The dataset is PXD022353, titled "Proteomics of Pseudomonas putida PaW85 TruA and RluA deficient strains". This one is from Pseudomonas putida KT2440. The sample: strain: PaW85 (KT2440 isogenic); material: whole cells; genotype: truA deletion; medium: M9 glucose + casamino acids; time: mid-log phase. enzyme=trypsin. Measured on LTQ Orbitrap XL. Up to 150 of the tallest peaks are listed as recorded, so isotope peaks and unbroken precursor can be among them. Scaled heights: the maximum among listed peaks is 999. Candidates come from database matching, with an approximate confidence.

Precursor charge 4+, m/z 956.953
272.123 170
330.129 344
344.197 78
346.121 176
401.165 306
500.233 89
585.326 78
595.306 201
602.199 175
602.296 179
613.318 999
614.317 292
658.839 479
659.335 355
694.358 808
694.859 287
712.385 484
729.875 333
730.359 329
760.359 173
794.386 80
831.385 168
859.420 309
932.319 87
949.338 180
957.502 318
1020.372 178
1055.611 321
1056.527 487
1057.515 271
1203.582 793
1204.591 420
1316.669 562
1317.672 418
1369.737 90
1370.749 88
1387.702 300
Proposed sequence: EIAEGIVTNEFIAAEEIVTEDPVFAAFEDENNEAV
ID confidence: about even
Observed mass: 3823.783 Da
Matched peaks: 272.12 [internal-AAE], 330.13 [internal-AEE], 344.20 [internal-PVF], 346.12 [internal-TED], 401.17 [internal-AAEE], 500.23 [b5], 585.33 [a6], 595.31 [b6-18], 613.32 [b6], 614.32 [b6+i], 712.39 [b7], 1056.53 [b10], 1203.58 [b11], 1204.59 [b11+i], 1316.67 [b12], 1317.67 [b12+i], 1387.70 [b13]